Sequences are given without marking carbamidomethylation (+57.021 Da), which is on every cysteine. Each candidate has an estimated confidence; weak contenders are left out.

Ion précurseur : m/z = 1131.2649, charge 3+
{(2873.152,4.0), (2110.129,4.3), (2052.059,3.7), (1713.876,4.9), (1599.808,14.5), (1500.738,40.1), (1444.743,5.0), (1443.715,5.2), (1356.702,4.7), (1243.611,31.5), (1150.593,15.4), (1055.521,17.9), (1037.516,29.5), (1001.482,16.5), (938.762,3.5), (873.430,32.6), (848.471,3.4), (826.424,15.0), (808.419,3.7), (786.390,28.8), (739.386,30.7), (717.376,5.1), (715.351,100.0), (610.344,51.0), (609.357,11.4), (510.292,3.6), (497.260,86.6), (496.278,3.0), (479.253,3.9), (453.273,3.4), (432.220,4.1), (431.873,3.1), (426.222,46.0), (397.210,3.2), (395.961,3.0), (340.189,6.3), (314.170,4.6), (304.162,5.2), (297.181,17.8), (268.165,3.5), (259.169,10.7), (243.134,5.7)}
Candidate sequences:
* LLAEALESQ[Deamidated]TLLGPLELVGSLLEQSAPWQER (65%)
* LLAEALESQTLLGPLELVGSLLEQSAPWQER with an M+1 precursor (25%)
The extra dalton could be deamidation or an isotope peak.
Protein's organism: Homo sapiens; Observed mass: 3390.773 Da
Explained peaks for the leading candidate: 243.134 = int(LE), 268.165 = int(LGP), 304.162 = y2, 314.170 = int(LAE), 340.189 = int(PLE), 397.210 = int(GPLE), 432.220 = y3, 453.273 = int(PLEL), 609.357 = int(PLELVG), 715.351 = y5, 786.390 = y6, 873.430 = y7, 1001.482 = y8, 1243.611 = y10, 1356.702 = y11, 1443.715 = y12, 1500.738 = y13, 1599.808 = y14, 2052.059 = y18

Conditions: The sample comes from Homo sapiens. The sample: material: high-grade serous ovarian tumour tissue; clinical group: high-grade serous ovarian cancer. Enzyme: trypsin. Fragmentation was carried out by HCD.